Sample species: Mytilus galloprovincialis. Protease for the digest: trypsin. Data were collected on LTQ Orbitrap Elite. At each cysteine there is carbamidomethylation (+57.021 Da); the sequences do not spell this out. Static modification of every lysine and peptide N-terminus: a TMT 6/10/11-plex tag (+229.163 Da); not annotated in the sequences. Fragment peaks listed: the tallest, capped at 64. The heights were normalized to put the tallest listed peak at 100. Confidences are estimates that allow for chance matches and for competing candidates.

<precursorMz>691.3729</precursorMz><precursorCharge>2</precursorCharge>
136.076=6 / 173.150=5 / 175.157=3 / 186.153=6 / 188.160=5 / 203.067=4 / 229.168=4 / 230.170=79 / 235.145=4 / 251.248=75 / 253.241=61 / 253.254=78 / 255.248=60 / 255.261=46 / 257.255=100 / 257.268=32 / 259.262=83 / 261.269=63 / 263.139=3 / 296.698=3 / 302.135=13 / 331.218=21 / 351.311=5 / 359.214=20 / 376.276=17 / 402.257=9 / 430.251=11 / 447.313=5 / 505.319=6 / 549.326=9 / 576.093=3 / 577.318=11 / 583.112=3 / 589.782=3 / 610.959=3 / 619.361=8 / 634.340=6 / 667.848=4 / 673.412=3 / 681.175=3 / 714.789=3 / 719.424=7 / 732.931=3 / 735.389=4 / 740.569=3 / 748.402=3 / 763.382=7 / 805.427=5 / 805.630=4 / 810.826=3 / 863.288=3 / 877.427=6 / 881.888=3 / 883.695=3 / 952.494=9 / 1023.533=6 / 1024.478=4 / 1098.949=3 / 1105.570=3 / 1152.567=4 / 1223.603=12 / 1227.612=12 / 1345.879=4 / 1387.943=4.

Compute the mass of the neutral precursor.
A neutral mass of 1380.731 Da follows from (m/z − 1.00728) × 2.

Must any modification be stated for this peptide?
Negative.

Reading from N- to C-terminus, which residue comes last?
Lysine, symbol K.

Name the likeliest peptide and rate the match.
1. EAFGENEK (secure)

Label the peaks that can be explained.
376.276 -> y(1) +K, 505.319 -> y(2) +E, 619.361 -> y(3) +N, 748.402 -> y(4) +E, 805.427 -> y(5) +G, 952.494 -> y(6) +F, 1023.533 -> y(7) +A, 359.214 -> b(1) +E, 430.251 -> b(2) +A, 577.318 -> b(3) +F, 634.340 -> b(4) +G, 763.382 -> b(5) +E, 877.427 -> b(6) +N, 331.218 -> a(1), 402.257 -> a(2), 549.326 -> a(3), 735.389 -> a(5), 230.170 -> cleaved tag

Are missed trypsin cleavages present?
Count: 0.

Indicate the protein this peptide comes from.
Aspartate beta-hydroxylase (MGAL_10B069018, A0A8B6BDF7), residues 115 to 122.